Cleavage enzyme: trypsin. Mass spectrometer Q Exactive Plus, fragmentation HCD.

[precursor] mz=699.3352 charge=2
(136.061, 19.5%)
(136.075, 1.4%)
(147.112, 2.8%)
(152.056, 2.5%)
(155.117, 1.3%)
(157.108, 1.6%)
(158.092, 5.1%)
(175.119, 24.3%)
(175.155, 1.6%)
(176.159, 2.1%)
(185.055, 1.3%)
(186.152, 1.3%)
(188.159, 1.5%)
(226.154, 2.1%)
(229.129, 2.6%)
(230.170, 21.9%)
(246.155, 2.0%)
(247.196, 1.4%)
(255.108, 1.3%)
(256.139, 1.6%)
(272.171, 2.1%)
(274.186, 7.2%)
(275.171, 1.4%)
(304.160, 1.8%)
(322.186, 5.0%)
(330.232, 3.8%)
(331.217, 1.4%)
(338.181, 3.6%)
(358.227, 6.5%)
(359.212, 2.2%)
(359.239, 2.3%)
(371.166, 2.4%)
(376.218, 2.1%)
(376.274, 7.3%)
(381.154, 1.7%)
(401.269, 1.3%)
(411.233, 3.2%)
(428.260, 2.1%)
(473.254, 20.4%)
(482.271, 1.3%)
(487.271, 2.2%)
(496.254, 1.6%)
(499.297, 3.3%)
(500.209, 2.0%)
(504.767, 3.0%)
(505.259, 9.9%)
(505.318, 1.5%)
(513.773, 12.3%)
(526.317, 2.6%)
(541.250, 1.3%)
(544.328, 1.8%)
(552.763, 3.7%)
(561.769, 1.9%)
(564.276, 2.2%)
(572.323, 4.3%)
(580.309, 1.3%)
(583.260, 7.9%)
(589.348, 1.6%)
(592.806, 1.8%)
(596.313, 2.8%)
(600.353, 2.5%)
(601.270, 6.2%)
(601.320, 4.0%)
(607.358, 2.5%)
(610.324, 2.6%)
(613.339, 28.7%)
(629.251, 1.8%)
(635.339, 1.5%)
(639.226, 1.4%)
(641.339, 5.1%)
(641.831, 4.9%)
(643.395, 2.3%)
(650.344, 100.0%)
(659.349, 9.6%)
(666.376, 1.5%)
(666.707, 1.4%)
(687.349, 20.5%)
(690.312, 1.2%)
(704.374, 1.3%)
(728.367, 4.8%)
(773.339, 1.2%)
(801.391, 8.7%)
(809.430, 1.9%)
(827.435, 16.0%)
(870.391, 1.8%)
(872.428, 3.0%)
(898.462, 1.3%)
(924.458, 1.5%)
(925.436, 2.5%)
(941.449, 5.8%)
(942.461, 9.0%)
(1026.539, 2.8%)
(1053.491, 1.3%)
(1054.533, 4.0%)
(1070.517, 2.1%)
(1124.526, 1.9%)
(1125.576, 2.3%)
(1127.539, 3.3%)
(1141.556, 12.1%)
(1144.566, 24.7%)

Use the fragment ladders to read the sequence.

The precursor ion (m/z 699.3352, charge 2+) has a neutral mass of 1396.656 Da.

y series, read from the C-terminus, beginning at water plus a proton (19.018):
y1 175.119: +156.101 = R
y2 246.155: +71.036 = A
y3 359.239: +113.084 = L/I
Remainder from the last y ion to MH+: 1038.42 = a gap (residues unknown)

b ions in order from the N-terminus, measured from a proton (1.007):
b1 358.227: +357.220 = Q with the terminal +229.16
b2 473.254: +115.027 = D
b3 572.323: +99.069 = V
b4 687.349: +115.026 = D
b5 801.391: +114.042 = N
b6 872.428: +71.037 = A

Across the two ladders, b 872.428 to the complement of y 359.239: 167.00 = S(+79.97)

The peptide assignment is (tmt)-QDVDNAS(ph)LAR, for which the calculated mass is 1396.655 Da. These steps cannot tell L from I.

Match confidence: 99%
Annotated peaks:
157.108  y1-H2O
158.092  y1-NH3
175.119  y1
229.129  y2-NH3
230.170  whole tag
246.155  y2
330.232  a1
358.227  b1
359.239  y3
428.260  y4-H3PO4
473.254  b2
499.297  y5-H3PO4
544.328  a3
572.323  b3
613.339  y6-H3PO4
650.344  p-H3PO4++
659.349  a4
687.349  b4
728.367  y7-H3PO4
801.391  b5
827.435  y8-H3PO4
872.428  b6
941.449  b7-H3PO4
942.461  y9-H3PO4
1054.533  b8-H3PO4
1125.576  b9-H3PO4